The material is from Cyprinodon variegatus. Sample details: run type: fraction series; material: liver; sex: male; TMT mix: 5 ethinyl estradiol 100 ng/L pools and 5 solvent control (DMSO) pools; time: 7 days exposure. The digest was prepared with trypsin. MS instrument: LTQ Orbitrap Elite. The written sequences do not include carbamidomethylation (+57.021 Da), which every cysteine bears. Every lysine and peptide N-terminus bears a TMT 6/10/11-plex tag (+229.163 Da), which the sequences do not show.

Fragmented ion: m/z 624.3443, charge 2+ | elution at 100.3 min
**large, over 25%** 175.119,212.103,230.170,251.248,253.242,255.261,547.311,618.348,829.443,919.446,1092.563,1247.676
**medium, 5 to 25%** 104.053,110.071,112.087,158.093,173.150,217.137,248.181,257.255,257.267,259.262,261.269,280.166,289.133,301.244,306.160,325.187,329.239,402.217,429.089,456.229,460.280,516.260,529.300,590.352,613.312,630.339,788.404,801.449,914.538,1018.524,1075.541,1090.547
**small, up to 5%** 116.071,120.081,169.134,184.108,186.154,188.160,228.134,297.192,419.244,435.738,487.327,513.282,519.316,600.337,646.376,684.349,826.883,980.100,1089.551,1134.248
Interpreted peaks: 175.12 -> y1 +R, 306.16 -> y2 +M, 419.24 -> y3 +L, 630.34 -> y5 +PN, 788.40 -> y7 +SA, 919.45 -> y8 +M, 329.24 -> b1 +V, 460.28 -> b2 +M, 547.31 -> b3 +S, 618.35 -> b4 +A, 829.44 -> b6 +PN, 158.09 -> y1-NH3, 289.13 -> y2-NH3, 402.22 -> y3-NH3, 516.26 -> y4-NH3, 613.31 -> y5-NH3, 684.35 -> y6-NH3, 529.30 -> b3-H2O, 600.34 -> b4-H2O, 301.24 -> a1, 519.32 -> a3, 590.35 -> a4, 801.45 -> a6, 1247.68 -> precursor, 325.19 -> PNL internal, 456.23 -> PNLM internal, 104.05 -> imm(M), 112.09 -> imm(R-NH3), 230.17 -> intact tag
Proposed peptide: VMSAPNLMR 99%
Mods: only the fixed ones; Bonds covered: 7 of 8; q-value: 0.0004; Protein match: Complement C3-like (A0A3Q2EAS2); Protein positions: 28-36